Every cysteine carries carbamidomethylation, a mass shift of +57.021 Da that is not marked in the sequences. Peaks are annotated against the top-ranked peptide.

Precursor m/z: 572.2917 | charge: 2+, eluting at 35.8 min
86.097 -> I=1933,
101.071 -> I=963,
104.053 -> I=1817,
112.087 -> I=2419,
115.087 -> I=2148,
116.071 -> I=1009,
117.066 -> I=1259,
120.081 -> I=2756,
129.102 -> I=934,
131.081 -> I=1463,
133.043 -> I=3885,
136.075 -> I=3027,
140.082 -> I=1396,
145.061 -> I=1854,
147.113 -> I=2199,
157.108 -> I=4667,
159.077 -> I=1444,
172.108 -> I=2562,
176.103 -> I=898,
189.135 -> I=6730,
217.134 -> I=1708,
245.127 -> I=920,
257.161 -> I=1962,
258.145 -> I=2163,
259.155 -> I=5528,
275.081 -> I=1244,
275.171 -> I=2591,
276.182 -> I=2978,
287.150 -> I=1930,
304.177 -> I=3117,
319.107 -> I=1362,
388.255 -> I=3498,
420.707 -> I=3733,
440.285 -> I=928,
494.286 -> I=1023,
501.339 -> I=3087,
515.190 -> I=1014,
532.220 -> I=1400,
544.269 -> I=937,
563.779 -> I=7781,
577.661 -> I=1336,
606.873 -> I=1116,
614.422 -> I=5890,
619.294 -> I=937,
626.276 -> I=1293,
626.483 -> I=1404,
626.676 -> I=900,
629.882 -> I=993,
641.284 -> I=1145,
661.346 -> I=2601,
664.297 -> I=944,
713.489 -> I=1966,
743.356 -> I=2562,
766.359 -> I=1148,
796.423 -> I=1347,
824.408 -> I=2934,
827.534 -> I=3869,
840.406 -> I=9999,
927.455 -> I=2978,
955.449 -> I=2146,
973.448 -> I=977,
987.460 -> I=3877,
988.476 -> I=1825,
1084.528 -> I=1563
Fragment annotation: y1 = 189.135, y5 = 743.356, y6 = 840.406, y6²⁺ = 420.707, b2 = 304.177, b5 = 661.346, b6 = 824.408, b7 = 955.449, y1-NH3 = 172.108, b2-NH3 = 287.150, a2 = 276.182, a7 = 927.455, precursor-NH3²⁺ = 563.779, internal FP-CO = 217.134, internal FP = 245.127, imm M = 104.053, imm R-NH3 = 112.087, imm F = 120.081, imm Y = 136.075
Top candidate: RFPPYYMR[+14.0157] 99%
Mass error: -0.6 ppm | Backbone bonds with an ion: 5 of 7 | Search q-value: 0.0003 | Protein: Y-box-binding protein 1 (YBX1, P67809) | Residues the ladder does not order: R1-F2, P4-Y5

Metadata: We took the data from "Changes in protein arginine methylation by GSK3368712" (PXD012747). The sample material stems from Homo sapiens. The sample was digested using trypsin. MS/MS fragmentation: HCD.